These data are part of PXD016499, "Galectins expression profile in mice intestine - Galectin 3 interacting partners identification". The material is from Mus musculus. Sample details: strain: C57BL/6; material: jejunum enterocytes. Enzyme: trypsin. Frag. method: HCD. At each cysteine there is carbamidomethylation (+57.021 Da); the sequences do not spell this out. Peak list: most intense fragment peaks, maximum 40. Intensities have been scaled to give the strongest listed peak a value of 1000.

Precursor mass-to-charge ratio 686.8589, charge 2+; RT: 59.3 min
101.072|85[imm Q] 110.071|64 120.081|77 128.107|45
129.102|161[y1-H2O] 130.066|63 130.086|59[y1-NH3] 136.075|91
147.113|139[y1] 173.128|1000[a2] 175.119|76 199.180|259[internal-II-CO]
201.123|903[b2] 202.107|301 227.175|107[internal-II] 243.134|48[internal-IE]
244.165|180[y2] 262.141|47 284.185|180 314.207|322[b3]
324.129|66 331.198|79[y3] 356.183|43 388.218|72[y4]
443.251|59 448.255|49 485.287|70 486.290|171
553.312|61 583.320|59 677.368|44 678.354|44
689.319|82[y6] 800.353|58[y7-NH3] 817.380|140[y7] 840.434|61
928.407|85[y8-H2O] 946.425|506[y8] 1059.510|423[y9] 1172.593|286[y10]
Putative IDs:
  TVIIEQS[Formyl]WGSPK | fairly confident, 85%
  none of these | doubtful, 15%
Molecular formula: C62H97N15O20
Theoretical neutral mass: 1371.7034 Da
Error: -0.1 ppm
Bond coverage: 9 of 11
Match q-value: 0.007
From protein: 60 kDa heat shock protein, mitochondrial (Hspd1, P63038)
Residues: 61-72
Neutral mass: 1371.703 Da